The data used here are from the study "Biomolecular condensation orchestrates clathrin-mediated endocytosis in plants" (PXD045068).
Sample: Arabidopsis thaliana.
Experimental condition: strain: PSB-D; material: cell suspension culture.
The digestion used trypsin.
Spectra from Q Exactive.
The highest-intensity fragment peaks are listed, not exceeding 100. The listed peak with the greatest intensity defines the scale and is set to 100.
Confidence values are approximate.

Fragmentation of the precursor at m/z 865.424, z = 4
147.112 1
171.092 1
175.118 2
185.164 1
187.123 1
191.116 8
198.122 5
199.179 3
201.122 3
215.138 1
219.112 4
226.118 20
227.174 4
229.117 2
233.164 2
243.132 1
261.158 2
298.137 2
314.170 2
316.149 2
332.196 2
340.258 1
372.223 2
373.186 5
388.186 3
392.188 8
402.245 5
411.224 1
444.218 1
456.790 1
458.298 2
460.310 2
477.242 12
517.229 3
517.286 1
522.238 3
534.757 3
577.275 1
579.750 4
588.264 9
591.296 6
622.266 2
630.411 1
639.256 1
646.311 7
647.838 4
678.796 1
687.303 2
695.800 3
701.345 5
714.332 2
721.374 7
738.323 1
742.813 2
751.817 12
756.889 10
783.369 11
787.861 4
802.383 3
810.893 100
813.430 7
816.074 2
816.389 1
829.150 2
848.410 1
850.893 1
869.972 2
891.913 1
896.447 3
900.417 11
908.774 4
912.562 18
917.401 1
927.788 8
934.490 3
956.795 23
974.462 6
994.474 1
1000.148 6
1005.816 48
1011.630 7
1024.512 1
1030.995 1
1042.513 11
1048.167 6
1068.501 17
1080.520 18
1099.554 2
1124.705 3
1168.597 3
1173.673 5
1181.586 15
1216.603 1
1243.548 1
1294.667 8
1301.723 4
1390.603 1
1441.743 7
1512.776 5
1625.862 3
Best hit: FAPQFSGFNQHDSQELLAFLLDGLHEDLNR
Conf.: almost certain
Modified residues: none; Elemental formula: C156H228N42O48; Monoisotopic mass: 3457.6691 Da; Share of listed intensity explained: 67%; Bond coverage: 20 of 29; Neutral mass: 3457.667 Da; Order not fixed by the main ion series: F1-A2, P3-Q4, F8-H11, D12-Q14, E26-D27, L28-N29
Fragment annotation: {"y1+": 175.118, "a2+": 191.116, "int PQ-CO": 198.122, "int LL-CO": 199.179, "int LD-CO": 201.122, "int EL-CO": 215.138, "b2+": 219.112, "int PQ": 226.118, "int LL": 227.174, "int LD": 229.117, "int FL-CO": 233.164, "int EL": 243.132, "int FL": 261.158, "int LAF": 332.196, "int PQF": 373.186, "y6++": 392.188, "y3+": 402.245, "b4+": 444.218, "y8++": 477.242, "y9++": 534.757, "b5+": 591.296, "y5+": 646.311, "y11++": 647.838, "y12++": 721.374, "y13++": 756.889, "y6+": 783.369, "y28++++": 810.893, "y14++": 813.430, "y15++": 869.972, "y7+": 896.447, "y23+++": 908.774, "b16++": 917.401, "y24+++": 927.788, "y16++": 934.490, "y25+++": 956.795, "y26+++": 1005.816, "y9+": 1068.501, "y19++": 1099.554, "y10+": 1181.586, "b11-H2O+": 1243.548, "y11+": 1294.667, "y12+": 1441.743, "y13+": 1512.776, "y14+": 1625.862}